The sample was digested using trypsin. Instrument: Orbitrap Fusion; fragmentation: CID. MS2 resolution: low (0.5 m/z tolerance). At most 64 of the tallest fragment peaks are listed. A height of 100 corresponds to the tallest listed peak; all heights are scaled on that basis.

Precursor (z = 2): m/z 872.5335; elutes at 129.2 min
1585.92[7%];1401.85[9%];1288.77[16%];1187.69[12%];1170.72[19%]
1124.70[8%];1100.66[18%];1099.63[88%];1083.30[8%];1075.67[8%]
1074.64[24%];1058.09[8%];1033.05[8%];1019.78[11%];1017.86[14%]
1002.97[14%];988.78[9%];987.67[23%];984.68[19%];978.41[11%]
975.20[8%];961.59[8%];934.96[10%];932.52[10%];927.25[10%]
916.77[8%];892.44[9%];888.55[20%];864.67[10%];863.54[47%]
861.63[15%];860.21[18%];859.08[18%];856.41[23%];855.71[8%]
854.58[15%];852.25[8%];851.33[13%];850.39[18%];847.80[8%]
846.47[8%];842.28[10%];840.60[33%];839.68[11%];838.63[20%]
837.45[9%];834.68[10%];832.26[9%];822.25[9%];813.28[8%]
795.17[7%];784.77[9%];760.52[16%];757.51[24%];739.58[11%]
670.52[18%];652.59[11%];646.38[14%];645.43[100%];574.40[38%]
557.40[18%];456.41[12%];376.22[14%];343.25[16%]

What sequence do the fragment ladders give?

Converting the precursor at m/z 872.5335 (2+) to neutral mass gives 1743.052 Da.

We read the y series from the C-terminus, starting from water plus a proton (19.018):
y1 376.22: +357.20 = K(+229.16)
y3 574.40: +198.18 = possibly P + T, or V + V (order not shown)
y4 645.43: +71.03 = A
y5 760.52: +115.09 = D
y6 888.55: +128.03 = Q
y7 987.67: +99.12 = V
y8 1074.64: +86.97 = S
y9 1187.69: +113.05 = L/I
y10 1288.77: +101.08 = T
y11 1401.85: +113.08 = L/I
Last y ion to whole peptide (MH+): 342.21 = L/I with the terminal +229.16

The b ladder begins at 1.007 (a proton) and is read from the N-terminus:
b1 343.25: +342.24 = L/I with the terminal +229.16
b2 456.41: +113.16 = L/I
b3 557.40: +100.99 = T
b4 670.52: +113.12 = L/I
b5 757.51: +86.99 = S
b7 984.68: +227.17 = possibly A + R, or L/I + N, or Q + V (order not shown)
b8 1099.63: +114.95 = D
b9 1170.72: +71.09 = A
Between the last b ion and the whole peptide (MH+ - H2O): 555.33 = a gap of unknown composition

Partial sequence: (tmt)-LLTLSVQDA(198.18 Da)K(tmt). Leu and Ile weigh the same, so both are written L.

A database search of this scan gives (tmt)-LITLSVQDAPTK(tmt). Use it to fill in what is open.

198.18: PT, 198.100 by calculation
The whole peptide comes to 1743.055 Da, against 1743.052 measured.

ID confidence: very strong
Interpreted peaks:
* 376.22 = y1
* 574.40 = y3
* 645.43 = y4
* 760.52 = y5
* 888.55 = y6
* 987.67 = y7
* 1074.64 = y8
* 1187.69 = y9
* 1288.77 = y10
* 1401.85 = y11
* 343.25 = b1
* 456.41 = b2
* 557.40 = b3
* 670.52 = b4
* 757.51 = b5
* 984.68 = b7
* 1099.63 = b8
* 1170.72 = b9
* 739.58 = b5-H2O
* 838.63 = b6-H2O
* 863.54 = parent-H2O²⁺
* 646.38 = y4+i
* 839.68 = b6-H2O+i
* 988.78 = y7+i
* 1075.67 = y8+i
* 1100.66 = b8+i